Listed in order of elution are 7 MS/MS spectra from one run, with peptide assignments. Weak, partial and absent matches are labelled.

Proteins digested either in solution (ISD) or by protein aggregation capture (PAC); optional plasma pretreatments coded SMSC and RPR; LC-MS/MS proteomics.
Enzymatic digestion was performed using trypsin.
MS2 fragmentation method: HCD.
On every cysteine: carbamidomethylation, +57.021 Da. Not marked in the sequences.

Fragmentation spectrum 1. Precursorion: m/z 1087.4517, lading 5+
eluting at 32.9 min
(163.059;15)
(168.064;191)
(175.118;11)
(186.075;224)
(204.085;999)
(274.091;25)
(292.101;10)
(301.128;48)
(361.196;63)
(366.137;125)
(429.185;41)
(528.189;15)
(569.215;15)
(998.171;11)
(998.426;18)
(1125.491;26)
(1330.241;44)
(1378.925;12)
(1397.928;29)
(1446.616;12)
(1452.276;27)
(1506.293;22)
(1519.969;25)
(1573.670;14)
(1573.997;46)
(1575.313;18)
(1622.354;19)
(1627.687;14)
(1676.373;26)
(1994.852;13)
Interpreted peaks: -
First choice: unassigned
Precursor neutral mass: 5432.222 Da

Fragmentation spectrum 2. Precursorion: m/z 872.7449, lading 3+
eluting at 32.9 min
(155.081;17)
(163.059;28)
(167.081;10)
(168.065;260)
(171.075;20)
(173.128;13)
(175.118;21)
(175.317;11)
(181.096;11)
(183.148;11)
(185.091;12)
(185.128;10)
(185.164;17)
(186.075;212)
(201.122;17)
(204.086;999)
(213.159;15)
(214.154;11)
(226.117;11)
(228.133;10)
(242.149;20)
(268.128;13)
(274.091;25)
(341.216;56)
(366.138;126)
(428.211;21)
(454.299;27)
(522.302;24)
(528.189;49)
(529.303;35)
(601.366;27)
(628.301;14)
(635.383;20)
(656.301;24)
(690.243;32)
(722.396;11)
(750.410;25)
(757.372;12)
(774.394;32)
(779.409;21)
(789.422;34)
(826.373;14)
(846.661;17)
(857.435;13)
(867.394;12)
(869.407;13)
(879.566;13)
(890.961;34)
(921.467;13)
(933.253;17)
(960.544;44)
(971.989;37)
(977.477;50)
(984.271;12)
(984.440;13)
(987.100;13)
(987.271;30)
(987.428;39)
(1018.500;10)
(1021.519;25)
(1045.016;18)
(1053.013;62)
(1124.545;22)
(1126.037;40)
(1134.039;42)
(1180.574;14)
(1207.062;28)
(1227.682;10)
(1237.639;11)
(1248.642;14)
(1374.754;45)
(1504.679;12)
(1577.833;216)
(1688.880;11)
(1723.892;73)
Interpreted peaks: y7 = 774.394, y8 = 921.467, b2 = 213.159, b3 = 341.216, b4 = 454.299, b5 = 601.366, y7-NH3 = 757.372, a2 = 185.164, HexNAc-2H2O = 168.065, HexNAc-H2O = 186.075, HexNAc = 204.086, HexHexNAc = 366.138, Hex2HexNAc = 528.189, Y1 2+ = 789.422, Y2 2+ = 890.961, Y3 2+ = 971.989, Y4 2+ = 1053.013, Y5 2+ = 1134.039, Y0 = 1374.754, Y1 = 1577.833, Y1+Fuc = 1723.892, int(SL-CO) = 173.128, int(SL) = 201.122, int(QL-CO) = 214.154, int(VQ) = 228.133, int(QL) = 242.149
First choice: LVQLFPN[+1241.4545]DTSLK (confidence 90%)
Formula: C111H182N18O53 | Precursor error: +1.1 ppm | Explained intensity: 72% | Precursor neutral mass: 2615.213 Da | Order not fixed by the main ion series: L1-V2, P6-K12

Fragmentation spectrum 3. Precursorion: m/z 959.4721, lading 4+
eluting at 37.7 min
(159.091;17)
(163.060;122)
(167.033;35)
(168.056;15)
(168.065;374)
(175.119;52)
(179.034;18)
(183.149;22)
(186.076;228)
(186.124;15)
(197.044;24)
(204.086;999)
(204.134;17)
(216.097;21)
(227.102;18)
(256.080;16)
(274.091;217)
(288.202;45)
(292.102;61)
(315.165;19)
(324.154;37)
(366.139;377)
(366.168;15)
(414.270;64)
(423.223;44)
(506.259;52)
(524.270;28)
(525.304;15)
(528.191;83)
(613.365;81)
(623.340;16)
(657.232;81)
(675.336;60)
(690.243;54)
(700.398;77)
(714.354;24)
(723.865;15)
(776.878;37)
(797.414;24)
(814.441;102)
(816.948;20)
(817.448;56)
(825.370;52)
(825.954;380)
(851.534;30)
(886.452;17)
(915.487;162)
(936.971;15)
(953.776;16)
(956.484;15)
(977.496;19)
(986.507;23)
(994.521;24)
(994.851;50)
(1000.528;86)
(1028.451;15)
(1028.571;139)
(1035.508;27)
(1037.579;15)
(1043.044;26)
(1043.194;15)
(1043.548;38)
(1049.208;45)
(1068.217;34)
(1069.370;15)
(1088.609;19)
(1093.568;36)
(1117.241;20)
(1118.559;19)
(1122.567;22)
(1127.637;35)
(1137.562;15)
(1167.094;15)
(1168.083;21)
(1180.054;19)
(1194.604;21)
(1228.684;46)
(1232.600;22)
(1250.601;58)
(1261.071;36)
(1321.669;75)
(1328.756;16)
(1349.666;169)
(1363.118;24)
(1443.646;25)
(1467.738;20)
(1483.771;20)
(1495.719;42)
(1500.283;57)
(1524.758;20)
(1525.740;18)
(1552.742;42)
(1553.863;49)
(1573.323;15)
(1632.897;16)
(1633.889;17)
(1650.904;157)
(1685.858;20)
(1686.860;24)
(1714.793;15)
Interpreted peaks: y1 = 175.119, y2 = 288.202, y5 = 613.365, y6 = 700.398, y7 = 814.441, y8 = 915.487, y9 = 1028.571, y10 = 1127.637, y11 = 1228.684, y14 = 1553.863, y15 = 1650.904, y15 2+ = 825.954, y7-NH3 = 797.414, y15-H2O = 1632.897, y15-NH3 = 1633.889, y15-H2O 2+ = 816.948, y15-NH3 2+ = 817.448, HexNAc-2H2O = 168.065, HexNAc-H2O = 186.076, HexNAc = 204.086, HexHexNAc = 366.139, Hex2HexNAc = 528.191, Y1 3+ = 1000.528, Y1+Fuc 3+ = 1049.208, Y2 3+ = 1068.217, Y1 2+ = 1500.283, Y1+Fuc 2+ = 1573.323, int(TN) = 216.097, int(PE) = 227.102, int(TNV) = 315.165, int(PPE) = 324.154, int(VPPE) = 423.223, int(PPEVT) = 524.270, int(PITNV) = 525.304, int(PPEVTV) = 623.340
First choice: RSNYTPITNVPPEVTVLTNSPVELR plus an N-glycan near 1038 Da; its composition is open (confidence 90%)
Precursor neutral mass: 3833.859 Da

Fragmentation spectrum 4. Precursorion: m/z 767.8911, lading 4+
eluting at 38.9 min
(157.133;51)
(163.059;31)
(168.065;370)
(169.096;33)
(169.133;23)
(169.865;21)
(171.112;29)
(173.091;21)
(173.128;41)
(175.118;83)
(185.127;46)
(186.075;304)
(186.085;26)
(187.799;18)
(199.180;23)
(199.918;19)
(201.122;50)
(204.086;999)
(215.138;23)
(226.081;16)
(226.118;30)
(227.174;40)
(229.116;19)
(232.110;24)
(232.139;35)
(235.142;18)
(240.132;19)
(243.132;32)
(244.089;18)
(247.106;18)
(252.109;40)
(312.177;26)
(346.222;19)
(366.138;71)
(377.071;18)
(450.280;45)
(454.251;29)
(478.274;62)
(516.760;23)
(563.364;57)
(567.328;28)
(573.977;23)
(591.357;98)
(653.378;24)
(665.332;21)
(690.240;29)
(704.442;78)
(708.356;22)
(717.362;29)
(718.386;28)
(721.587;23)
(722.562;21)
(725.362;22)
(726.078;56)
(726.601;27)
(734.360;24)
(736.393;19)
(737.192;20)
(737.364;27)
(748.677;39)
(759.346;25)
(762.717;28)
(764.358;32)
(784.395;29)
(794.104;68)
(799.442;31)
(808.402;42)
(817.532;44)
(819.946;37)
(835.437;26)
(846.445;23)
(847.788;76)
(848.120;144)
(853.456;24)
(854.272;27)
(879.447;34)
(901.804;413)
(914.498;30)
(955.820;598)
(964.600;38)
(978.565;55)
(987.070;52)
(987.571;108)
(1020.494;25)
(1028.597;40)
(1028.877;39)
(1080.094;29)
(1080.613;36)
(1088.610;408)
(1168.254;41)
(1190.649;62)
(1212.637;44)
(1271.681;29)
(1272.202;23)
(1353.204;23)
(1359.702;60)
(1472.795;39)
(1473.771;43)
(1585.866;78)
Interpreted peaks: y1 = 175.118, y2 = 312.177, y4 = 454.251, y5 = 567.328, b2 = 227.174, b4 = 478.274, b5 = 591.357, b6 = 704.442, b7 = 817.532, b8 = 964.600, b11 2+ = 653.378, a2 = 199.180, a4 = 450.280, a5 = 563.364, HexNAc-2H2O = 168.065, HexNAc-H2O = 186.075, HexNAc = 204.086, HexHexNAc = 366.138, Y1 3+ = 726.078, Y3 3+ = 847.788, Y4 3+ = 901.804, Y5 3+ = 955.820, Y0 2+ = 987.070, Y1 2+ = 1088.610, int(LA-CO) = 157.133, int(LA) = 185.127, int(TL) = 215.138, int(NH) = 252.109, Y3 3+ isotope = 848.120, Y0 2+ isotope = 987.571
First choice: ILNHLLLFVN[+1095.3966]QTLAAHR (confidence 90%)
Formula: C133H218N30O52 | Precursor error: +0.5 ppm | Explained intensity: 68% | Precursor neutral mass: 3067.535 Da | Order not fixed by the main ion series: N3-H4, V9-Q11

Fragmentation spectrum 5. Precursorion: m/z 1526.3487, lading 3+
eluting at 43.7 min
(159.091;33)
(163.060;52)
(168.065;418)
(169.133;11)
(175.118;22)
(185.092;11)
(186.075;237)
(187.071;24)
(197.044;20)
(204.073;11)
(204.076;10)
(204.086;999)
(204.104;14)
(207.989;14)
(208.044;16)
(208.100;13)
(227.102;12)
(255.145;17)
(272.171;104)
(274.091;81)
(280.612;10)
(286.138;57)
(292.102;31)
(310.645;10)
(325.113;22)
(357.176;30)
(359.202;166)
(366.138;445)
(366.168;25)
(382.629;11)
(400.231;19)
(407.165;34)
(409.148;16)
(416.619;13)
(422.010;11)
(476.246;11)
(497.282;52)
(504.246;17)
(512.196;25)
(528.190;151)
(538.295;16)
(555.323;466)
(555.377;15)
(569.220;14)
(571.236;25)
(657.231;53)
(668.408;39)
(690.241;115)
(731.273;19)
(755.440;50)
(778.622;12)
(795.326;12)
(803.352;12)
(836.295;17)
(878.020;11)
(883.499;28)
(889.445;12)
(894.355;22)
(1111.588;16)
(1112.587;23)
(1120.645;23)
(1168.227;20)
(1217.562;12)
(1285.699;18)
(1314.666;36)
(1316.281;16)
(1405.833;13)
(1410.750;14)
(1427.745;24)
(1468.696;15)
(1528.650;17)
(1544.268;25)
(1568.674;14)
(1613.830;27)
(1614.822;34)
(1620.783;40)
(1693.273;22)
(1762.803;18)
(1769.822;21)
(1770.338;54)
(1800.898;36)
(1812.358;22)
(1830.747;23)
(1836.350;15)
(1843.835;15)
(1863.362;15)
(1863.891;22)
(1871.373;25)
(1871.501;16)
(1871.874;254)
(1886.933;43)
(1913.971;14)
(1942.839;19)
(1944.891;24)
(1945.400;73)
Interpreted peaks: y1 = 175.118, y2 = 272.171, y3 = 359.202, y5 = 555.323, y6 = 668.408, y7 = 755.440, y8 = 883.499, y10 = 1111.588, y12 = 1410.750, b2 = 187.071, b3 = 286.138, b4 = 357.176, b5 = 504.246, b8 = 894.355, b17 = 1942.839, y2-NH3 = 255.145, y5-NH3 = 538.295, a5 = 476.246, HexNAc-2H2O = 168.065, HexNAc-H2O = 186.075, HexNAc = 204.086, HexHexNAc = 366.138, HexHexNAcFuc = 512.196, Hex2HexNAc = 528.190, Y0 2+ = 1769.822, Y1 2+ = 1871.373, int(SP) = 185.092, int(EP) = 227.102, int(TTY) = 366.168, int(PETQD) = 571.236, imm(W) = 159.091, y10 isotope = 1112.587, Y0 2+ isotope = 1770.338
First choice: DAVAFTCEPETQDTTYLWWINNQSLPVSPR with an N-glycan of about 1038 Da, composition not settled (confidence 90%)
Precursor neutral mass: 4576.024 Da

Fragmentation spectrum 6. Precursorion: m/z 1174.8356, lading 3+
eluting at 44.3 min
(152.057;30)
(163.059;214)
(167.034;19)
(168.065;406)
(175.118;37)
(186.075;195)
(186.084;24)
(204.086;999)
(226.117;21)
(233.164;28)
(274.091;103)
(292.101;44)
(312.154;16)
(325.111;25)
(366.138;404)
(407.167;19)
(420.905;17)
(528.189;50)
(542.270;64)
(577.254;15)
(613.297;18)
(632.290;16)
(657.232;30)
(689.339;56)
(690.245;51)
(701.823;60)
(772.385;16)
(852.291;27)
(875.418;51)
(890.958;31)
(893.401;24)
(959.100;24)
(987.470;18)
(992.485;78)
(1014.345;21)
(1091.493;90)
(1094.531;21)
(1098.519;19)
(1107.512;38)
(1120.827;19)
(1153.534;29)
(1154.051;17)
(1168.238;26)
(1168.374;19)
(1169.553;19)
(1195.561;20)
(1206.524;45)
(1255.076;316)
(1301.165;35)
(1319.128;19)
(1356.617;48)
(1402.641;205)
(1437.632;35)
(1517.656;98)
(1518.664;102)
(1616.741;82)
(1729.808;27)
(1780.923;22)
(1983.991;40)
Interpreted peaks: y1 = 175.118, y4 = 542.270, y5 = 689.339, y6 = 875.418, y8 = 1091.493, y9 = 1206.524, y11 = 1402.641, y11 2+ = 701.823, y12 = 1517.656, y13 = 1616.741, y14 = 1729.808, b5 = 577.254, b7-NH3 = 772.385, a2 = 233.164, HexNAc-2H2O = 168.065, HexNAc-H2O = 186.075, HexNAc = 204.086, HexHexNAc = 366.138, Hex2HexNAc = 528.189, Y0 2+ = 1153.534, Y1 2+ = 1255.076, Y2 2+ = 1356.617, Y3 2+ = 1437.632, Y4 2+ = 1518.664, int(VDP) = 312.154
First choice: FLNDSIVDPVDSEWFGFYR carrying about 1216 Da of N-glycan of unsettled composition (confidence 90%)
Precursor neutral mass: 3521.485 Da

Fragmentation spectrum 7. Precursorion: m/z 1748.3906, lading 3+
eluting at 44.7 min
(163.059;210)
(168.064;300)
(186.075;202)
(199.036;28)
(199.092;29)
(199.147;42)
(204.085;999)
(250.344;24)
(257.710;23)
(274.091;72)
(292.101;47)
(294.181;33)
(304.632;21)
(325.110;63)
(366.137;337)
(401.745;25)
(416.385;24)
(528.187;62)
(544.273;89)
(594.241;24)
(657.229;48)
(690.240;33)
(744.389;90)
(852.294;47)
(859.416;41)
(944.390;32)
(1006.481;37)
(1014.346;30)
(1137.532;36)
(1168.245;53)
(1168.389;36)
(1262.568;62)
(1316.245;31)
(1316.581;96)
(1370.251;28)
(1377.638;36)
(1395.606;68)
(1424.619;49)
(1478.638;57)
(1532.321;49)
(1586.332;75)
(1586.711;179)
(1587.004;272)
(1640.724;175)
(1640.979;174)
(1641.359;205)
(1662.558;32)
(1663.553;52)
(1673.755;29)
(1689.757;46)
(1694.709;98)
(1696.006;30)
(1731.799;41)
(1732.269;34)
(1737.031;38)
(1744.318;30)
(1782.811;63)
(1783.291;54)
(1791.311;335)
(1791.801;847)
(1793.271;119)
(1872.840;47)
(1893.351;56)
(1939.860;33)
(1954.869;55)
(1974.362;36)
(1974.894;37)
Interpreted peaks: y2 = 294.181, y4 = 544.273, y6 = 744.389, y7 = 859.416, y8 = 1006.481, y9 = 1137.532, y11 = 1395.606, y16 = 1939.860, y22-NH3 2+ = 1262.568, HexNAc-2H2O = 168.064, HexNAc-H2O = 186.075, HexNAc = 204.085, HexHexNAc = 366.137, Hex2HexNAc = 528.187, Y3 3+ = 1316.245, Y4 3+ = 1370.251, Y0 2+ = 1689.757, Y1 2+ = 1791.311, Y3 3+ isotope = 1316.581, Y1 2+ isotope = 1791.801
First choice: DSLNSSHPISSSVQSSEQIEEMFDSLSYFK carrying about 1865 Da of N-glycan of unsettled composition (confidence 90%)
Precursor neutral mass: 5242.150 Da